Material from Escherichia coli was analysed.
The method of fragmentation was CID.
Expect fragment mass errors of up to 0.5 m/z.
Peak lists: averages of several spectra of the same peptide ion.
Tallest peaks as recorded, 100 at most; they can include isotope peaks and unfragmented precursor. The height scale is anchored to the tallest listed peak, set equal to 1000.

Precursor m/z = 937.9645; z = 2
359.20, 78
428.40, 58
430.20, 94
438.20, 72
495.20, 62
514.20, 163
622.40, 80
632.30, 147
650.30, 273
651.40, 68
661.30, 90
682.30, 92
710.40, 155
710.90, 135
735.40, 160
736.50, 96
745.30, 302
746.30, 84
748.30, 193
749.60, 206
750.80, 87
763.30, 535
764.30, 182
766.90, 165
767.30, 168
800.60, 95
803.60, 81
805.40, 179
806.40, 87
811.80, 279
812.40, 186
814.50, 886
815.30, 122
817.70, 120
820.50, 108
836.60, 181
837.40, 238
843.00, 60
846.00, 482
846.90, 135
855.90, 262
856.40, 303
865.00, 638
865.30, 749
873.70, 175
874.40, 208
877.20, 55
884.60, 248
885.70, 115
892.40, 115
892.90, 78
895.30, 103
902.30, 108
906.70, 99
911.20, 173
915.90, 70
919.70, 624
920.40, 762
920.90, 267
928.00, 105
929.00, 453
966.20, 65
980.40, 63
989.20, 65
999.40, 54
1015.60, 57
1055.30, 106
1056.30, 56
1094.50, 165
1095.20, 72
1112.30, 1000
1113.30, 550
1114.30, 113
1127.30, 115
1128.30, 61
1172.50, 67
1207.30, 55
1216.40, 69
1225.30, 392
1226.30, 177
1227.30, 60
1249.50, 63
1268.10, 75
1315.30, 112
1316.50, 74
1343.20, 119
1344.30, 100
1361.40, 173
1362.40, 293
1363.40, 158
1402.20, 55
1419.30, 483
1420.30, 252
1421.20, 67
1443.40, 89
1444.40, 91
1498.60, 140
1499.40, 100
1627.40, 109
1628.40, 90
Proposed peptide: ALGTIGHIGC[+57.0215]FSFHETK, very high, 99%
Modified residues: carbamidomethylation on C10; Elemental formula: C84H127N23O24S; Monoisotopic mass: 1873.9145 Da; Explained intensity: 52%; Protein's organism: Escherichia coli; Order taken from the database: G3-T4
Fragment ions: y3-H2O 359.20, b5-H2O 438.20, b6-H2O 495.20, y4 514.20, a7 622.40, b7-H2O 632.30, b7 650.30, b7 isotope 651.40, y5 661.30, y12^2 710.40, b8-H2O 745.30, b8-H2O isotope 746.30, y6 748.30, b8 763.30, b8 isotope 764.30, y13^2 766.90, b15^2 814.50, b9 820.50, y15^2 846.00, b16^2 865.00, y7-H2O 877.20, y7 895.30, y16^2 902.30, prec-H2O^2 929.00, b10 980.40, y8 1055.30, y8 isotope 1056.30, y9-NH3 1095.20, y9 1112.30, y9 isotope 1113.30, b11 1127.30, b11 isotope 1128.30, y10-H2O 1207.30, y10 1225.30, y10 isotope 1226.30, b13 1361.40, y11 1362.40, y11 isotope 1363.40, y12 1419.30, y12 isotope 1420.30, b14 1498.60, b14 isotope 1499.40